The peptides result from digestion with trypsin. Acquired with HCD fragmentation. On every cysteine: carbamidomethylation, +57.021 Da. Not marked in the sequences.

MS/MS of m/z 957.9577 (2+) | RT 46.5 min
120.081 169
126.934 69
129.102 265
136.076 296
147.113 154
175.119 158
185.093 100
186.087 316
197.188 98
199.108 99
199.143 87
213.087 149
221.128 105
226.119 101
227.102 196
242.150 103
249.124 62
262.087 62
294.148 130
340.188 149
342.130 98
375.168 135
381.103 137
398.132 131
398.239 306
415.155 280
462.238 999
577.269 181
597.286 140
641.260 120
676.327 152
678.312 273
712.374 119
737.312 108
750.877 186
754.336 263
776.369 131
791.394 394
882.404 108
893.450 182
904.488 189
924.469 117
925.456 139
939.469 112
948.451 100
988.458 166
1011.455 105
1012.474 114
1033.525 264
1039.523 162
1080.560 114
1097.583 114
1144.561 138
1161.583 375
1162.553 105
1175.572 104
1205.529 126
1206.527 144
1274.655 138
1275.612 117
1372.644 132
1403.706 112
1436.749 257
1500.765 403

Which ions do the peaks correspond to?
y4 at 462.238, y13 at 1500.765, y7 at 791.394, y10 at 1161.583, b2 at 186.087, y4-CH4SO at 398.239, b4 at 415.155, y6 at 678.312, y1-H2O at 129.102, y9 at 1033.525, b7 at 754.336, internal-PE at 227.102, y8 at 904.488, y13 2+ at 750.877, y5 at 577.269, y1 at 147.113, internal-PEI at 340.188, internal-DP at 213.087, internal-PEIQE at 597.286, y10-NH3 at 1144.561, y11 at 1274.655, b4-NH3 at 398.132, y2 at 294.148, b6 at 641.260, y10-CH4SO at 1097.583, y12 at 1403.706, b7-NH3 at 737.312, b8 at 882.404, internal-IQ at 242.150, internal-DP-CO at 185.093, internal-PE-CO at 199.108, internal-DPE at 342.130

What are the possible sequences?
1) ANNDPEIQEILTDPAM[Oxidation]K - 99%

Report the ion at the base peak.
The ion observed at m/z 462.238 is y4. It represents the last 4 residues (PAMK), charge 1+.